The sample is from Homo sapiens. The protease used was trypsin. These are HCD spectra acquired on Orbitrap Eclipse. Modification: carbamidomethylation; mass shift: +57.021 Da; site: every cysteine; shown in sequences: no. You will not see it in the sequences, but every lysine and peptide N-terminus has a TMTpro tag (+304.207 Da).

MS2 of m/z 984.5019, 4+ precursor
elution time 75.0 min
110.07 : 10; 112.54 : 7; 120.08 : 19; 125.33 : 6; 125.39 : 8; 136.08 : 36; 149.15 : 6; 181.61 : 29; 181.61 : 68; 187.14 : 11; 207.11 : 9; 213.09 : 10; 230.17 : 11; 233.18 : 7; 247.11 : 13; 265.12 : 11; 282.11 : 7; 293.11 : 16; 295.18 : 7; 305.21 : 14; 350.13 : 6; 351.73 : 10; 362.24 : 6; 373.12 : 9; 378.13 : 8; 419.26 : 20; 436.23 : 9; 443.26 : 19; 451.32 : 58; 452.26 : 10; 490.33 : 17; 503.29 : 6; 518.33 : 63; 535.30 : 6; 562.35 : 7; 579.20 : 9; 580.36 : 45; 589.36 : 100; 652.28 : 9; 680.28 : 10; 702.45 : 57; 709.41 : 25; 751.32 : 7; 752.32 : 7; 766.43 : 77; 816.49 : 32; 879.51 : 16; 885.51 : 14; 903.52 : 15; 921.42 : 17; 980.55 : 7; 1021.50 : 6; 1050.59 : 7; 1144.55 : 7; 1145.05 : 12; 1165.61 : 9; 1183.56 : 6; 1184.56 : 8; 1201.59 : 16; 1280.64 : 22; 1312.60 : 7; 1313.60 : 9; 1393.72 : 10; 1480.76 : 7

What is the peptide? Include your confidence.
GGVALNSFDDLSPDCLGHAGLVYEYTLGEEK
Estimated probability: 0.99

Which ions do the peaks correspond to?
110.07 → Imm-H
120.08 → Imm-F
136.08 → Imm-Y
213.09 → internal-PD
247.11 → internal-YT-H2O
265.12 → internal-YT
293.11 → internal-YE
305.21 → whole tag
350.13 → internal-SFD
362.24 → b1
373.12 → internal-PDC
378.13 → internal-FDD
419.26 → b2
451.32 → y1
490.33 → a3
518.33 → b3
562.35 → y2-H2O
580.36 → y2
589.36 → b4
680.28 → internal-PDCLGH
702.45 → b5
709.41 → y3
766.43 → y4
816.49 → b6
879.51 → y5
885.51 → b7-H2O
903.52 → b7
980.55 → y6
1050.59 → b8
1144.55 → b20²⁺
1145.05 → b20²⁺ 13C
1165.61 → b9
1280.64 → b10
1393.72 → b11
1480.76 → b12

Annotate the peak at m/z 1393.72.
Ion b11 is the peak at m/z 1393.72: the first 11 residues (GGVALNSFDDL), charge 1+.

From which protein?
T-complex protein 1 subunit zeta (CCT6A, P40227), residues 329 to 359.

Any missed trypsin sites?
It has none.